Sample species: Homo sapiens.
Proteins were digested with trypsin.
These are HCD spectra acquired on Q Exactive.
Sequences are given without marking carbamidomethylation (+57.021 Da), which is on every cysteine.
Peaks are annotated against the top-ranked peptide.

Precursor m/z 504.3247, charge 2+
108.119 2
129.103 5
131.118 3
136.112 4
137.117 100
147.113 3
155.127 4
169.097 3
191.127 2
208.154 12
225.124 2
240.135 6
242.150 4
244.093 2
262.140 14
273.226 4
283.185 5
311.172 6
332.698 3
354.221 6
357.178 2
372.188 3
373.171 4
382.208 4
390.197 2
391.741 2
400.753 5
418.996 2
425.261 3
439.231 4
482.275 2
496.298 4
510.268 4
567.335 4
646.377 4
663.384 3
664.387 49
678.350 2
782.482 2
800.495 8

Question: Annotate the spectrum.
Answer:
y1 +K(+8)	155.127
y3 +GA	283.185
y4 +A	354.221
y5 +A	425.261
y6 +A	496.298
y7 +A	567.335
y8 +P	664.387
y8 2+	332.698
y9 +K(+8)	800.495
y9 2+	400.753
b2 +AK(+8)	208.154
b9	782.482
y1-H2O	137.117
b2-NH3	191.127
int. PAA	240.135
int. PAAA	311.172
int. PAAAA	382.208
int. PAAAAG	439.231

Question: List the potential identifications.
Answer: AK(+8)K(+8)PAAAAGAK(+8)
Confidence in the match: almost certain, 99%